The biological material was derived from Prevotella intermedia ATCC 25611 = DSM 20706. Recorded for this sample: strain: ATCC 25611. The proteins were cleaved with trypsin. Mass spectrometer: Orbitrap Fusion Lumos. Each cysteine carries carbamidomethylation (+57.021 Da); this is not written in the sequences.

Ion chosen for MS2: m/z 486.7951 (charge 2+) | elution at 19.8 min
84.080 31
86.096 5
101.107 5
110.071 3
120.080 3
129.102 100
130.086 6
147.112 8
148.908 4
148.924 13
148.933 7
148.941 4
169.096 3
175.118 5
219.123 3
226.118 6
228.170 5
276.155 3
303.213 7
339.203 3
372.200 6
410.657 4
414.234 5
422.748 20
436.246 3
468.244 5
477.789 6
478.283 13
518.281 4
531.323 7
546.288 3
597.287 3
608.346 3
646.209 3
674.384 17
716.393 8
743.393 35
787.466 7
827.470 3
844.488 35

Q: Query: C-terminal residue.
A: Lysine [K].

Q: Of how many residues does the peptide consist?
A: A total of 8 residues.

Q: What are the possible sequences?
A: KGIE[Methyl]IDRK (good, 90%)

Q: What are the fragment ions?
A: 147.112 -> y1 +K, 303.213 -> y2 +R, 531.323 -> y4 +ID, 674.384 -> y5 +E[Methyl], 787.466 -> y6 +I, 844.488 -> y7 +G, 422.748 -> y7^2, 129.102 -> y1-H2O, 130.086 -> y1-NH3, 414.234 -> y7-NH3^2, 169.096 -> b2-NH3, 101.107 -> a1, 477.789 -> p-H2O^2, 478.283 -> p-NH3^2, 84.080 -> imm K-NH3, 86.096 -> imm L/I

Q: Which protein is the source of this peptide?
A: Large ribosomal subunit protein bL9 (rplI, A0A2D3LKJ2), residues 105 to 112.